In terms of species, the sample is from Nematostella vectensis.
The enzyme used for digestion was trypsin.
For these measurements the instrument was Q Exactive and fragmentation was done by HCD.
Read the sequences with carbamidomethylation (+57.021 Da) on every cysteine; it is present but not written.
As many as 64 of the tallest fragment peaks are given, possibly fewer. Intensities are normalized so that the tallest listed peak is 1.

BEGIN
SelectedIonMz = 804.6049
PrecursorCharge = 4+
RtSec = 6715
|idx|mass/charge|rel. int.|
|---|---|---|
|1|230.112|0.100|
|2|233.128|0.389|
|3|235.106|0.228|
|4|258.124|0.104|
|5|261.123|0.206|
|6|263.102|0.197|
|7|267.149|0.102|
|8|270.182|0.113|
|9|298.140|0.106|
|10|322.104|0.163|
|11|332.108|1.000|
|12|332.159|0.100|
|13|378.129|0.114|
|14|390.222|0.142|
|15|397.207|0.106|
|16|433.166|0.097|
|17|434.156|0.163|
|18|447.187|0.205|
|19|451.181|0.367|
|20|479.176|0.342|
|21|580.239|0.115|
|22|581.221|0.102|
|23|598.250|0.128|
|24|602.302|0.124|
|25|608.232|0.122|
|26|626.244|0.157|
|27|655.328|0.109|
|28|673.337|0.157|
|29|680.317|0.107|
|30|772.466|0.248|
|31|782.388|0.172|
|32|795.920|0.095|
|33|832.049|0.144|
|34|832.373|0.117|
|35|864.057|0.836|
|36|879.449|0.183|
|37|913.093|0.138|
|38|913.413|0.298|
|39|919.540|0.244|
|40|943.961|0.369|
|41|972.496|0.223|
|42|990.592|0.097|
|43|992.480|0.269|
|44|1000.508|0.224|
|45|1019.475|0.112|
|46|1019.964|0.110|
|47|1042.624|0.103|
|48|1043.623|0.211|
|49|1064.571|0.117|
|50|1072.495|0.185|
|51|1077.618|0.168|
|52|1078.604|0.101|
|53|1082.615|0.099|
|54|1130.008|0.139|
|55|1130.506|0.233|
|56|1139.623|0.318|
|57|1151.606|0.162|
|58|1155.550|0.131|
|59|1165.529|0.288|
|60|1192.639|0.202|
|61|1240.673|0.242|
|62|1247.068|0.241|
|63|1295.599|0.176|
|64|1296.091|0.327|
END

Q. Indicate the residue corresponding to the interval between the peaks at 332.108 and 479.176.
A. The gap is 147.068, which matches phenylalanine (F), residue mass 147.068.

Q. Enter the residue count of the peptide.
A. Length: 26 residues.

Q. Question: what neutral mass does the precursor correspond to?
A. Taking the proton mass 1.00728 off the m/z and then multiplying by 4 gives 3214.390 Da.

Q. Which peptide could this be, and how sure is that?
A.
- TDDFFPYADCPHCYWTGYFTSRPALK [high]

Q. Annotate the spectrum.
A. 772.466 [y7]; 919.540 [y8]; 1082.615 [y9]; 1139.623 [y10]; 1240.673 [y11]; 943.961 [y15^2]; 992.480 [y16^2]; 1072.495 [y17^2]; 1130.008 [y18^2]; 1165.529 [y19^2]; 1247.068 [y20^2]; 1295.599 [y21^2]; 864.057 [y21^3]; 913.093 [y22^3]; 332.108 [b3]; 479.176 [b4]; 626.244 [b5]; 1064.571 [y9-18]; 608.232 [b5-18]; 451.181 [a4]; 598.250 [a5]; 233.128 [int(PY-28)]; 235.106 [int(YA)]; 261.123 [int(PY)]; 263.102 [int(DF)]; 332.159 [int(PYA)]; 378.129 [int(DDF)]; 447.187 [int(PYAD)]; 1130.506 [y18^2 isotope]; 1296.091 [y21^2 isotope]

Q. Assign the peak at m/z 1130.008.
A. The signal at m/z 1130.008 is annotated y18^2: the last 18 residues (DCPHCYWTGYFTSRPALK), charge 2+.

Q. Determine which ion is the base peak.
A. At m/z 332.108: b3, corresponding to the first 3 residues (TDD), charge 1+.